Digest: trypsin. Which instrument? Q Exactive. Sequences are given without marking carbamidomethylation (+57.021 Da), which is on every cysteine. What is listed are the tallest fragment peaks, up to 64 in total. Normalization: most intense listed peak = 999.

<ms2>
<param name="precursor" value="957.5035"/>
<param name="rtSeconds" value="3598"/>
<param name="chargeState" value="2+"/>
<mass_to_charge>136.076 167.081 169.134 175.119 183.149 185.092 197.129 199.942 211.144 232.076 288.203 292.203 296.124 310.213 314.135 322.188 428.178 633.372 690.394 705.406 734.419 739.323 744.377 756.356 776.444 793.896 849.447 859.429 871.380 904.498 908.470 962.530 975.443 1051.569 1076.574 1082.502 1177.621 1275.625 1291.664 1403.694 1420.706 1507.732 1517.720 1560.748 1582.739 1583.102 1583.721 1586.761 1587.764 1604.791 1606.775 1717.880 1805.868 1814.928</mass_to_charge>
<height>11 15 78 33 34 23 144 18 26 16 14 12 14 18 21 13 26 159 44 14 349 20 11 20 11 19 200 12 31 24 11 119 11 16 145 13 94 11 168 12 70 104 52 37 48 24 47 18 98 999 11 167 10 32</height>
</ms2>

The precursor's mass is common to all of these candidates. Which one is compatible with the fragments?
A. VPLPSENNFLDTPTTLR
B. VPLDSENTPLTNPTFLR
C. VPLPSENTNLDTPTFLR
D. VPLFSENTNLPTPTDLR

Pick C, VPLPSENTNLDTPTFLR. In terms of matched b and y ions, the counts are 12 for A, 9 for B, 16 for C and 8 for D.

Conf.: confident, 99%
Fragment assignments: internal PS-H2O at 167.081 | a2 at 169.134 | y1 at 175.119 | internal PL-CO at 183.149 | internal PS at 185.092 | b2 at 197.129 | internal PL at 211.144 | y2 at 288.203 | b3-H2O at 292.203 | internal PSE-H2O at 296.124 | b3 at 310.213 | internal PSE at 314.135 | internal PSEN at 428.178 | y5 at 633.372 | y6 at 734.419 | y14-H2O++ at 793.896 | y7 at 849.447 | y8 at 962.530 | y9 at 1076.574 | y10 at 1177.621 | y11 at 1291.664 | y12 at 1420.706 | y13 at 1507.732 | y14-NH3 at 1587.764 | y14 at 1604.791 | y15 at 1717.880 | y16 at 1814.928